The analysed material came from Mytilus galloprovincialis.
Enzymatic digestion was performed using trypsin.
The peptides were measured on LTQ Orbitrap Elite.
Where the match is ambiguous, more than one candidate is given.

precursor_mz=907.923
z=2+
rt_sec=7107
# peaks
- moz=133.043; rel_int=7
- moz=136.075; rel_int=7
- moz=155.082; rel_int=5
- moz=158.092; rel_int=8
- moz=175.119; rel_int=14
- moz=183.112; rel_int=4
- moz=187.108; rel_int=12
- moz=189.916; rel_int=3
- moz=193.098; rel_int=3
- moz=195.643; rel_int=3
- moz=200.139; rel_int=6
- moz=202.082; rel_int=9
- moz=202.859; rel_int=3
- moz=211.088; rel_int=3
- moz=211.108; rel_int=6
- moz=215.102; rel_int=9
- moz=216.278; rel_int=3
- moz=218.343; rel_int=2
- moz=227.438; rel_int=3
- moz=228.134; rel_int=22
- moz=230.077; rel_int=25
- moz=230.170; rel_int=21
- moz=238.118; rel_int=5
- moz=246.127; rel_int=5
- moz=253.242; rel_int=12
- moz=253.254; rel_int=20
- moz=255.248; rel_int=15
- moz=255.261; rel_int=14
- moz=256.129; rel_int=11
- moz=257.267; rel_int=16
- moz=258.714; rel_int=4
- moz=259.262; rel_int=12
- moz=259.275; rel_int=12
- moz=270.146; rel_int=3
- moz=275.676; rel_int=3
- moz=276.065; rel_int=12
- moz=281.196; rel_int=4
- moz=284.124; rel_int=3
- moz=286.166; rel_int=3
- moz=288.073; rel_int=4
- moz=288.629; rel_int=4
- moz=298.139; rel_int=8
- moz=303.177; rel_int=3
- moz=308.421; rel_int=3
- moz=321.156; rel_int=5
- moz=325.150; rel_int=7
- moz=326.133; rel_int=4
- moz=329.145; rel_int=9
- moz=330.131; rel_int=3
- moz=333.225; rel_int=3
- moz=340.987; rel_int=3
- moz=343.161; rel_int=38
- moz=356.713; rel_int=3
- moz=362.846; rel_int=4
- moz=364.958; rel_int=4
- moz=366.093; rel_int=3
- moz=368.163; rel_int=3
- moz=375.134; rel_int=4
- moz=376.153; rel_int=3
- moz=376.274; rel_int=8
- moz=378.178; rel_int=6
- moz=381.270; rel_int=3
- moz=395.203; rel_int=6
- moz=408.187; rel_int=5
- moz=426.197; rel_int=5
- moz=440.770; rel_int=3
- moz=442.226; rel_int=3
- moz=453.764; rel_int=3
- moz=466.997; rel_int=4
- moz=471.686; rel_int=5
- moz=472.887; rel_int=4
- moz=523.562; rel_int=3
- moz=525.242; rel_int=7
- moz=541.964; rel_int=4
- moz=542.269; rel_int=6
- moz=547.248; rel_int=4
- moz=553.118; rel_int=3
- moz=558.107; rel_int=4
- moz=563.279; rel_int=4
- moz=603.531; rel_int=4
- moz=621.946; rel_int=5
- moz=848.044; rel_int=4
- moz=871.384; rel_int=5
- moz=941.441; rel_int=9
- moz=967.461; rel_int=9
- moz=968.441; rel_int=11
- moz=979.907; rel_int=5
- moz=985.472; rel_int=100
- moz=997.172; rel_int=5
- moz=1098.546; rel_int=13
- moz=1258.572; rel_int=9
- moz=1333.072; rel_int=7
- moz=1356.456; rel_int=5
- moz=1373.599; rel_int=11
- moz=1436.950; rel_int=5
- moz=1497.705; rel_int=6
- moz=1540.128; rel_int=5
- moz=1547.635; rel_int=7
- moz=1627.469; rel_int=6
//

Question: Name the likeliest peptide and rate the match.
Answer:
1) INDVDC(+57.02)LPGTSTFGYR, probability 0.99

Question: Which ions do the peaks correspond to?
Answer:
175.12,y1
395.20,y3
542.27,y4
985.47,y9
1098.55,y10
1258.57,y11
1373.60,y12
228.13,b2
343.16,b3
442.23,b4
158.09,y1-NH3
321.16,y2-NH3
378.18,y3-NH3
525.24,y4-NH3
871.38,y8-NH3
967.46,y9-H2O
968.44,y9-NH3
211.11,b2-NH3
325.15,b3-H2O
326.13,b3-NH3
200.14,a2
238.12,int. PGT-H2O
256.13,int. PGT
329.15,int. NDV
330.13,int. DVD
375.13,int. VDC(+57.02)
133.04,imm C(cam)
136.08,imm Y

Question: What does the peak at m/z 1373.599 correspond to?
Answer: It is y12 at m/z 1373.599: the last 12 residues (DCLPGTSTFGYR), charge 1+.

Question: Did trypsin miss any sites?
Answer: No missed cleavages.

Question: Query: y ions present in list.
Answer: y1, y3, y4, y9, y10, y11 and y12.

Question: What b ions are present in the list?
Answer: b2, b3 and b4.